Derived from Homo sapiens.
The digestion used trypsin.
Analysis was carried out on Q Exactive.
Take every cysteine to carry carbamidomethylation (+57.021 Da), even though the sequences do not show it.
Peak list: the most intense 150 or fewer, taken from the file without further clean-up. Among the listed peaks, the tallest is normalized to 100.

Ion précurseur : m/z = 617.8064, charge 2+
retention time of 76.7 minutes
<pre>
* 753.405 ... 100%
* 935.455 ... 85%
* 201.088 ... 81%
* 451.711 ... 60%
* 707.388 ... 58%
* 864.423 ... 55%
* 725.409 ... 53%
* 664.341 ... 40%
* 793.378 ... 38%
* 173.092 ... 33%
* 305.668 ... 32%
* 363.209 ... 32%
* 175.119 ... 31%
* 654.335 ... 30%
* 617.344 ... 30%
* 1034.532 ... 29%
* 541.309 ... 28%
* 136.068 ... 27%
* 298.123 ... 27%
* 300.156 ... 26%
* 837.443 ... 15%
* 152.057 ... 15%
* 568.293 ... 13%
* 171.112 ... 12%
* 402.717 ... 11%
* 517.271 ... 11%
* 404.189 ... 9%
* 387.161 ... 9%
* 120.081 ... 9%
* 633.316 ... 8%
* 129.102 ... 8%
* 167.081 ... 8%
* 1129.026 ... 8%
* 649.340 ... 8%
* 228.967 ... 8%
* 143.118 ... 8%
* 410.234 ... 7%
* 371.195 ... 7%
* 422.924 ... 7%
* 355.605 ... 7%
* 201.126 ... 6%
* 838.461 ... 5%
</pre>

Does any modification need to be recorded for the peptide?
The answer is no.

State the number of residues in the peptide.
11 amino acid residues.

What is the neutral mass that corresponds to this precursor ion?
1233.598 Da, where the mass equals 2 times (m/z − 1.00728).

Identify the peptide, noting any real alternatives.
AEVAAEFLNDR (confident)

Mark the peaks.
935.455 y8
201.088 b2
864.423 y7
664.341 y5
793.378 y6
173.092 a2
175.119 y1
1034.532 y9
300.156 b3
171.112 internal VA
517.271 y4
404.189 y3
387.161 y3-NH3
120.081 imm F
143.118 internal VA-CO
371.195 b4